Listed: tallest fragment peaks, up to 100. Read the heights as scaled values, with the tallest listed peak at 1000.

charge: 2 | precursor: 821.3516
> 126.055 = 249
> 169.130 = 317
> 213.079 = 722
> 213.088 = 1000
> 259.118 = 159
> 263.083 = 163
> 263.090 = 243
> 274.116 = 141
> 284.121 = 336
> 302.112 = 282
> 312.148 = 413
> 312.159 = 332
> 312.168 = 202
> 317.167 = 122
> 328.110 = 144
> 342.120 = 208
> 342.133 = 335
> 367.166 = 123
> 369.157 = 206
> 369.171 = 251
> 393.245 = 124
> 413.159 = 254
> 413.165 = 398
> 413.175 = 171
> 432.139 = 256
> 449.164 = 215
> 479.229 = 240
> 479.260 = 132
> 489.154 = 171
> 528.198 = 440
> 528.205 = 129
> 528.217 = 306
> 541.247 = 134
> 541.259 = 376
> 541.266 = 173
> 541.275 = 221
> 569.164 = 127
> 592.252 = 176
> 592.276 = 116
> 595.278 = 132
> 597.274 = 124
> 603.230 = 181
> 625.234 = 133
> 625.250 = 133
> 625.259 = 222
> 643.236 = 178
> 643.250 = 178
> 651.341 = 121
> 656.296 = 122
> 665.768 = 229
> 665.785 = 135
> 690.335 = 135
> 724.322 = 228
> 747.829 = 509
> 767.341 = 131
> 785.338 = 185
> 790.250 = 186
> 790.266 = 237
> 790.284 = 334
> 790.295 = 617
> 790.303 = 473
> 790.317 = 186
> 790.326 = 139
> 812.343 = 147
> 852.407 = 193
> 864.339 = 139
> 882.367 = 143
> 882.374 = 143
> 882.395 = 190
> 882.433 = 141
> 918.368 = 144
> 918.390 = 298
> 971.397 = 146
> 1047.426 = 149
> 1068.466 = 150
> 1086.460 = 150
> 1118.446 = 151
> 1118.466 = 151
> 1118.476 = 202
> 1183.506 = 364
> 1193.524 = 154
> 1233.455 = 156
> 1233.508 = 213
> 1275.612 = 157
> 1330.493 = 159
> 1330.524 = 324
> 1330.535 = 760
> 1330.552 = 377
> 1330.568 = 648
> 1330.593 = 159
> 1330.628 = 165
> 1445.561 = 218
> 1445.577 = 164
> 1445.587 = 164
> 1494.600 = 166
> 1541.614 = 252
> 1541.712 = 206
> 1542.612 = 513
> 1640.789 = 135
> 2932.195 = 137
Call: VPDPDAEKPEDWDE (confident, 99%)
Chemical formula: C71H100N16O29
Share of listed intensity explained: 32%
Cleavages seen: 11 of 13
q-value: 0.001
Protein's organism: Homo sapiens
Observed mass: 1640.689 Da
Order not shown by the fragments: P9-D11
Annotated peaks: 263.09 (y2), 449.16 (y3), 790.28 (y6), 918.39 (y7), 1047.43 (y8), 1118.47 (y9), 1233.51 (y10), 1330.54 (y11), 665.77 (y11 2+), 1445.58 (y12), 1542.61 (y13), 312.16 (b3), 595.28 (b6), 724.32 (b7), 852.41 (b8), 1193.52 (b11), 597.27 (b11 2+), 690.34 (b12 2+), 1494.60 (b13), 747.83 (b13 2+), 169.13 (a2), 812.34 (p-H2O 2+), 284.12 (internal-PDA), 328.11 (internal-DPD), 342.13 (internal-PED), 413.17 (internal-PDAE), 528.21 (internal-PEDW), 541.27 (internal-PDAEK), 625.25 (internal-PDPDAE), 643.24 (internal-PEDWD)

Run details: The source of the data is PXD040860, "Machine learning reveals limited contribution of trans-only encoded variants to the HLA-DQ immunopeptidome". This sample is of Homo sapiens origin. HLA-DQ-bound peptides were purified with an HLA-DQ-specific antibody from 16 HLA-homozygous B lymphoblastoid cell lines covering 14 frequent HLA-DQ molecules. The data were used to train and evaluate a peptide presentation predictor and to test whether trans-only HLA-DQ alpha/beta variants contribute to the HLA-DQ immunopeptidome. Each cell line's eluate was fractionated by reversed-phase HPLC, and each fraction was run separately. HLA-DQ affinity purification with SPVL3 antibody from cell pellets, acid elution, offline C18 RP-HPLC fractionation at pH 2 (2-min fractions), with iRT peptides added; nanoLC C18 gradient, TripleTOF 5600, positive mode IDA with CID. Sample details: run type: fraction series; strain: IHW09023; material: HLA-homozygous B lymphoblastoid cells; medium: RPMI with 15% fetal bovine serum and sodium pyruvate; extract: HLA-DQ-bound peptides (SPVL3 antibody affinity eluate); fraction: RP-HPLC fraction 19. Digestion enzyme: none used. Instrument: TripleTOF 5600.